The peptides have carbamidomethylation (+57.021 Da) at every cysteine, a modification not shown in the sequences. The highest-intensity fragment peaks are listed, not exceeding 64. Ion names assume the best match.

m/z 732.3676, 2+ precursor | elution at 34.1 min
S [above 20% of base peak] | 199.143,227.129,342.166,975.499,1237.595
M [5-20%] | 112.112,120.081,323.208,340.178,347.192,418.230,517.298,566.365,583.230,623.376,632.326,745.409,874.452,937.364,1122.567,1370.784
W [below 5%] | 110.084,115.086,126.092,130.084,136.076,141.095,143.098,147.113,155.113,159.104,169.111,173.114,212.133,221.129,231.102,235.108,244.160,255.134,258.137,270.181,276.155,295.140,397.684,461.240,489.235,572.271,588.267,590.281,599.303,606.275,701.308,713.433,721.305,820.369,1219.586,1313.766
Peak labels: 199.143 a2; 342.166 b3; 1237.595 y11; 975.499 y9; 418.230 y4; 1122.567 y10; 874.452 y8; 745.409 y7; 517.298 y5; 120.081 immonium F; 632.326 y6; 347.192 y3; 147.113 y1; 1219.586 y11-H2O; 461.240 a4; 572.271 b5-H2O; 276.155 y2; 701.308 b6-H2O; 489.235 b4; 590.281 b5; 130.084 y1-NH3
Assignment: [Delta:H(2)C(2)]-SLDFTELDVAAEK
Assignment confidence: good, 85%
Mods: an acetaldehyde adduct on the N-terminus | Precursor mass error: +1.0 ppm | Intensity explained: 65% | Species: Homo sapiens | Precursor neutral mass: 1462.721 Da | Residues the ladder does not order: S1-L2

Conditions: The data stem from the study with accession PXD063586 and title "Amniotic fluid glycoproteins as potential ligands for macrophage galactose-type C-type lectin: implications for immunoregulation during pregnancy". Material from Homo sapiens was analysed. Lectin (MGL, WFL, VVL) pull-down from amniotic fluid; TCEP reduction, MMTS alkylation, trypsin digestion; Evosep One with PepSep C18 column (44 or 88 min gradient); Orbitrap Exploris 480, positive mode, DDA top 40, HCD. Sample details: material: amniotic fluid. Enzymatic digestion was performed using trypsin. Spectra were acquired on Orbitrap Exploris 480.